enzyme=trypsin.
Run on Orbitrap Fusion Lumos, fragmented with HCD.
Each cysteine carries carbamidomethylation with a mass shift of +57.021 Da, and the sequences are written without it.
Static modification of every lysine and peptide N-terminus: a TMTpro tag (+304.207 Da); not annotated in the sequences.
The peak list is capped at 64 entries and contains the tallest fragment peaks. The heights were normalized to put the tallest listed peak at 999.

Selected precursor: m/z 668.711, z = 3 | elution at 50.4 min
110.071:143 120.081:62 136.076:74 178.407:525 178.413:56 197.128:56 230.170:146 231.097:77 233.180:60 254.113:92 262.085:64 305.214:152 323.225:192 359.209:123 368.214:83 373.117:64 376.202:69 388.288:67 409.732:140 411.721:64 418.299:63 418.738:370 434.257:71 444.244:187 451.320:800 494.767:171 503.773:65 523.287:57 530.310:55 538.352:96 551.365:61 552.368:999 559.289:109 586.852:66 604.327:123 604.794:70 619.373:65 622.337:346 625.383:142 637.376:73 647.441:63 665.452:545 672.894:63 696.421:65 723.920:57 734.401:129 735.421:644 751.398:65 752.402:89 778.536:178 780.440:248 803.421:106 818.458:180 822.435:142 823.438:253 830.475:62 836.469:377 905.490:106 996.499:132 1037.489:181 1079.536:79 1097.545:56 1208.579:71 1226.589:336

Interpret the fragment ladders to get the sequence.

Converting the precursor at m/z 668.711 (3+) to neutral mass gives 2003.111 Da.

The y-ion series, read from the C-terminus, with a start of 19.018 (water plus a proton):
y1 451.320: +432.302 = K(+304.21)
y2 552.368: +101.048 = T
y3 665.452: +113.084 = L/I
y4 778.536: +113.084 = L/I
From the last y ion to the intact peptide (MH+): 1225.58 = an open gap

The b series is read from the N-terminus and starts from a proton (1.007):
b1 434.257: +433.250 = E with the terminal +304.21
b3 622.337: +188.080 = a gap that could be G + M, or S + T
b4 735.421: +113.084 = L/I
b5 836.469: +101.048 = T
b6 996.499: +160.030 = C(+57.02)
b7 1097.545: +101.046 = T
b8 1226.589: +129.044 = E

Putting the steps together: E(188.080 Da)LTCTELLTK. This is not a full sequence. Any L could be I.

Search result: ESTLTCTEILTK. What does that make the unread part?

188.080 Da is ST, whose residues add up to 188.080.
Calculated mass 2003.111 Da; observed 2003.111 Da.

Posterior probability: 99%
What each peak is:
* 231.10 = int(TE)
* 262.09 = int(TC)
* 305.21 = whole tag
* 434.26 = b1
* 451.32 = y1
* 552.37 = y2
* 604.33 = b3-H2O
* 622.34 = b3
* 647.44 = y3-H2O
* 665.45 = y3
* 735.42 = b4
* 778.54 = y4
* 818.46 = b5-H2O
* 836.47 = b5
* 996.50 = b6
* 1079.54 = b7-H2O
* 1097.55 = b7
* 1208.58 = b8-H2O
* 1226.59 = b8